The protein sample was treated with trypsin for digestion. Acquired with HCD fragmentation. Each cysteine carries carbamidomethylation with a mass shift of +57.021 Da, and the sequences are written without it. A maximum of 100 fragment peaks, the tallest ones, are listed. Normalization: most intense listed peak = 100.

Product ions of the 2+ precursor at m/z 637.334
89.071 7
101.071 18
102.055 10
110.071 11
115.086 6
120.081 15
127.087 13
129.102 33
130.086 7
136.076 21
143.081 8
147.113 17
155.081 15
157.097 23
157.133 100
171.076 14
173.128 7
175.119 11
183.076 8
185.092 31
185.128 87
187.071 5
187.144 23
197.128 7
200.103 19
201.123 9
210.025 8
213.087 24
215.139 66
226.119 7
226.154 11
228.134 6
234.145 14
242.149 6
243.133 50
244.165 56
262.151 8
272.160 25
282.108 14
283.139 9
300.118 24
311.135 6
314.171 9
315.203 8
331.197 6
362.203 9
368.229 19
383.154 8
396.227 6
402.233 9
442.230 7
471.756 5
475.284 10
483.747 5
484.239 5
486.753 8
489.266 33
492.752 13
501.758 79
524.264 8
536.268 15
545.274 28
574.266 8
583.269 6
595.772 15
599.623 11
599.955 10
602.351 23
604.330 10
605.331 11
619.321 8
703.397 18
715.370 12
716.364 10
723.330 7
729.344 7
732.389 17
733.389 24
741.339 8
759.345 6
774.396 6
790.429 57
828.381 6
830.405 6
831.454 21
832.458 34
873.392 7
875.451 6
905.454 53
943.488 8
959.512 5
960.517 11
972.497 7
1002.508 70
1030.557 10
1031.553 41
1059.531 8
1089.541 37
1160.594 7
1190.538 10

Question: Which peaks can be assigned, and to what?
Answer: y1 = 147.113; y2 = 244.165; y3 = 315.203; y4 = 402.233; y5 = 489.266; y6 = 602.351; y7 = 703.397; y8 = 790.429; y9 = 905.454; y10 = 1002.508; y10^2+ = 501.758; y11 = 1089.541; y11^2+ = 545.274; b2 = 185.128; b3 = 272.160; b5 = 484.239; y1-18 = 129.102; y1-17 = 130.086; y2-18 = 226.154; y10-18^2+ = 492.752; y11-18^2+ = 536.268; a2 = 157.133; internal SP-28 = 157.097; internal LS-28 = 173.128; internal SP = 185.092; internal TI-28 = 187.144; internal TI-18 = 197.128; internal LS = 201.123; internal PN[Deamidated] = 213.087; internal TI = 215.139; internal SPN[Deamidated]-18 = 282.108; internal SPN[Deamidated] = 300.118

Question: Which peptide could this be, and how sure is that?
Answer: ALSPN[Deamidated]STISSAPK
Match probability: 99%